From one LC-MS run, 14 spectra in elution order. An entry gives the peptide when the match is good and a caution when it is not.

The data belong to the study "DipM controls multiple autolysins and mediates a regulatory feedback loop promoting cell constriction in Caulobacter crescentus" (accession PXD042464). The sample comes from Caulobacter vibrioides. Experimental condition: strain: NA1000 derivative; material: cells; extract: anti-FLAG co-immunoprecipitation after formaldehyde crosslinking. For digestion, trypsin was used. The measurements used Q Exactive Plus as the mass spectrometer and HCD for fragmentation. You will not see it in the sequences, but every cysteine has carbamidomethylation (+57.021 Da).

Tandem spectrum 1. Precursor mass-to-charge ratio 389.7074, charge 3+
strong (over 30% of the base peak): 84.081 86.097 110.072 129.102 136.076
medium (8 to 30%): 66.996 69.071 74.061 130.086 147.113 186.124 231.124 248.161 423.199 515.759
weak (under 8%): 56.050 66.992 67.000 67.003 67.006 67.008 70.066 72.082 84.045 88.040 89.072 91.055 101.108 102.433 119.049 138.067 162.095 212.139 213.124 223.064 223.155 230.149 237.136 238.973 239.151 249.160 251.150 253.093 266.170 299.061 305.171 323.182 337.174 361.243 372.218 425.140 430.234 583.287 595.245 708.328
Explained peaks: -
Proposed sequence: unassigned

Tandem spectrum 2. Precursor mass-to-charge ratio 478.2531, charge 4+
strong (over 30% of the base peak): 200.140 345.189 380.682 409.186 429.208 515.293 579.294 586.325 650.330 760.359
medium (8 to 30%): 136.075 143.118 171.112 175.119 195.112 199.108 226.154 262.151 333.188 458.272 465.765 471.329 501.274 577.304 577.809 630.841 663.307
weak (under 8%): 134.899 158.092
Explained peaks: 579.294 is y5; 515.293 is y5-CH4SO; 409.186 is y3; 650.330 is y6; 345.189 is b3-H2O; 200.140 is b2; 175.119 is y1; 171.112 is internal GL; 143.118 is internal GL-CO; 262.151 is y2; 458.272 is y4-CH4SO; 465.765 is b9++; 630.841 is b13++; 136.075 is immonium Y; 158.092 is y1-NH3
Proposed sequence: AKYVGRPASASTAAGLM[Oxidation]SR, highly likely
PTMs: oxidation on M17
Precursor mass error: -0.4 ppm
Backbone bonds with an ion: 7 of 18
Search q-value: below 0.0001
Protein match: 2-oxoglutarate dehydrogenase E1 component (sucA, A0A0H3C4B5)
Residues: 955-973
Taxon: Caulobacter vibrioides

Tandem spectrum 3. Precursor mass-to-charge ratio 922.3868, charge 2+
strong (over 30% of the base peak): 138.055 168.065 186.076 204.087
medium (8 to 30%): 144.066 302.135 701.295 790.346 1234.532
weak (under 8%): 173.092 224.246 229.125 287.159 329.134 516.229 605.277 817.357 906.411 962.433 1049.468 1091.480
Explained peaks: -
Proposed sequence: unassigned

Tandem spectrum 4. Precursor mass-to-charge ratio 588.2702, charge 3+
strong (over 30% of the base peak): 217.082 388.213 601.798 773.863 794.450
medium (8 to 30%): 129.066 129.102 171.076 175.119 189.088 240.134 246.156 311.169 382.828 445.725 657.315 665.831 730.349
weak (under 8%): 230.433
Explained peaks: -
Proposed sequence: no reliable match

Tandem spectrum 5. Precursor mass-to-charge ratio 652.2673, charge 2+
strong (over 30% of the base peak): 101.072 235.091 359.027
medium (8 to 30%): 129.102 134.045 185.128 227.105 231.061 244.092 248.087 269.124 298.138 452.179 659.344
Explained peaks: 235.091 is y2; 101.072 is immonium Q; 134.045 is y1; 244.092 is internal DQ; 231.061 is internal DD; 452.179 is b5-NH3; 227.105 is internal PE; 298.138 is internal PEA; 269.124 is b3
Proposed sequence: NGPEAEIDDQTD, about even

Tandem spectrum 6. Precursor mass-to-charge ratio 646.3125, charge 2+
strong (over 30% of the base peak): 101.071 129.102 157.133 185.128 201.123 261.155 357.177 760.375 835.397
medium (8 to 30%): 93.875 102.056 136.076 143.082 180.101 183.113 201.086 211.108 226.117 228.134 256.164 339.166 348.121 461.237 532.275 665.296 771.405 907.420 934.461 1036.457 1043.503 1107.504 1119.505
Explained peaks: -
Proposed sequence: no peptide assigned

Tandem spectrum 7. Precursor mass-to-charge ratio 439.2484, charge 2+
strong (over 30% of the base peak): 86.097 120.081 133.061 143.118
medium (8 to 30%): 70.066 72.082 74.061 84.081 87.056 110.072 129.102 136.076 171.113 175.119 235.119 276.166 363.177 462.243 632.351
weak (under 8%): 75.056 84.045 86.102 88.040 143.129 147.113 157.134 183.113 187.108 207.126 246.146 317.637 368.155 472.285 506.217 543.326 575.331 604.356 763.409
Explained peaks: -
Proposed sequence: none found

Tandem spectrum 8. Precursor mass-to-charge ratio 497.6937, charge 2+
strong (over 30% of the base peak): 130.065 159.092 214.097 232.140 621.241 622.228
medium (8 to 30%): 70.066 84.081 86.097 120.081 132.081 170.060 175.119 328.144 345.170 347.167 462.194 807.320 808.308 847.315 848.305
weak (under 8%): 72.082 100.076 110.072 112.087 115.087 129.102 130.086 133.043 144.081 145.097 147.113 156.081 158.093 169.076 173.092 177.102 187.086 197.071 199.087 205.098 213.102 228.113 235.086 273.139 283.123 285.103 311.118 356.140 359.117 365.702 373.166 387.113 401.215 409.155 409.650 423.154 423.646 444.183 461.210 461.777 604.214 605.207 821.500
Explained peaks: -
Proposed sequence: no peptide assigned

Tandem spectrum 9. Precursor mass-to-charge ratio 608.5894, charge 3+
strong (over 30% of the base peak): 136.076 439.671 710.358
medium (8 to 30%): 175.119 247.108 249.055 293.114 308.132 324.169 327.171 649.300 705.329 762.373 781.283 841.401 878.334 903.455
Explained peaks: -
Proposed sequence: none found

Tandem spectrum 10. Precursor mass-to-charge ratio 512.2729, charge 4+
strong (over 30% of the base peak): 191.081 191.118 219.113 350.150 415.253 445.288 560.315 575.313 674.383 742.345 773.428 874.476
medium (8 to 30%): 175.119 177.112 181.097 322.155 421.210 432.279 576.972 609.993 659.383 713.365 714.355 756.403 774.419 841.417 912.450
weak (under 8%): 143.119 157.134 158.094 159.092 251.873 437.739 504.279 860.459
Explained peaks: 191.118 is a2; 874.476 is y8; 219.113 is b2; 560.315 is y5; 773.428 is y7; 445.288 is y4; 175.119 is y1; 609.993 is y17+++; 659.383 is y6; 756.403 is y7-NH3; 576.972 is y16+++; 437.739 is y8++; 158.094 is y1-NH3
Proposed sequence: FAVGDRVDAQITNVDKAAR, highly likely
PTMs: none
Precursor mass error: -1.4 ppm
Backbone bonds with an ion: 8 of 18
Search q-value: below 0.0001
Protein match: 30S ribosomal protein S1 (CCNA_03702, A0A0H3CCW5)
Residues: 506-524
Taxon: Caulobacter vibrioides

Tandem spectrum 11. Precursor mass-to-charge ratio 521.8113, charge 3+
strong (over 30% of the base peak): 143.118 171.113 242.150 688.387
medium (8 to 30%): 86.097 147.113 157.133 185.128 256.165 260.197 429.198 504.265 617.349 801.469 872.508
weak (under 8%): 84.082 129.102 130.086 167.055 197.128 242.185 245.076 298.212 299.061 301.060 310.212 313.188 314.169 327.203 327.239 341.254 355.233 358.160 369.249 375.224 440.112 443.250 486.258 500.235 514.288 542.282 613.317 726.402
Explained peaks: -
Proposed sequence: not identified
Seems to contain ions of: AVAIAIEDIK, 2+, precursor 521.81. Ions: 147.113 is y1; 171.113 is b2; 242.150 is b3; 260.197 is y2; 355.233 is b4; 375.224 is y3; 504.265 is y4; 617.349 is y5; 688.387 is y6; 801.469 is y7; 872.508 is y8

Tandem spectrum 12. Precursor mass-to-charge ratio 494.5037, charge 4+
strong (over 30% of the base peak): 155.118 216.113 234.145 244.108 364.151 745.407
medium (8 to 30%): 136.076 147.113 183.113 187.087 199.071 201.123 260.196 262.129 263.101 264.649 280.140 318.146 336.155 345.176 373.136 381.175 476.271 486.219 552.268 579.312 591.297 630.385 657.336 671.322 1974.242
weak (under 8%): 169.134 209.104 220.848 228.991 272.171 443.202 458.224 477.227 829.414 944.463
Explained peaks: 234.145 is y2; 280.140 is b3; 136.076 is immonium Y; 345.176 is y3-H2O; 147.113 is y1; 476.271 is y4; 591.297 is y5; 671.322 is b6; 579.312 is y10++; 552.268 is b9++; 262.129 is b3-H2O; 657.336 is b11++; 443.202 is b4
Proposed sequence: AAHYLDFERPIADLESK, almost certain
PTMs: none
Precursor mass error: +0.5 ppm
Backbone bonds with an ion: 10 of 16
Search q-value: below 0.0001
Protein match: Acetyl-coenzyme A carboxylase carboxyl transferase subunit alpha (accA, B8H2N7)
Residues: 2-18
Taxon: Caulobacter vibrioides

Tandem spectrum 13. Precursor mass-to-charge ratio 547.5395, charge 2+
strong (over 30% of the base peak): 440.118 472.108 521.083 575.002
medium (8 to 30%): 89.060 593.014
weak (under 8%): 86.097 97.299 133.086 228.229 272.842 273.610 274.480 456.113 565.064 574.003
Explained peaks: -
Proposed sequence: unidentified

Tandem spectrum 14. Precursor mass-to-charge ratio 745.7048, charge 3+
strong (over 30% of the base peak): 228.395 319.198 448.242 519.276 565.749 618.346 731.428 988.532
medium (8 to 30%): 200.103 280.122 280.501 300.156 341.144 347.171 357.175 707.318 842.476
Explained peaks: 988.532 is y9; 618.346 is y6; 519.276 is y5; 731.428 is y7; 448.242 is y4; 319.198 is y3; 341.144 is internal PDQ; 200.103 is b2; 707.318 is b6; 357.175 is internal VEQ; 347.171 is b3; 300.156 is internal VAE
Proposed sequence: QAFVM[Oxidation]NPDQTVEQLVAETAK, highly likely
PTMs: oxidation on M5
Precursor mass error: +1.6 ppm
Backbone bonds with an ion: 9 of 19
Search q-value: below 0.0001
Protein match: Elongation factor Ts (tsf, B8GWS2)
Residues: 255-274
Taxon: Caulobacter vibrioides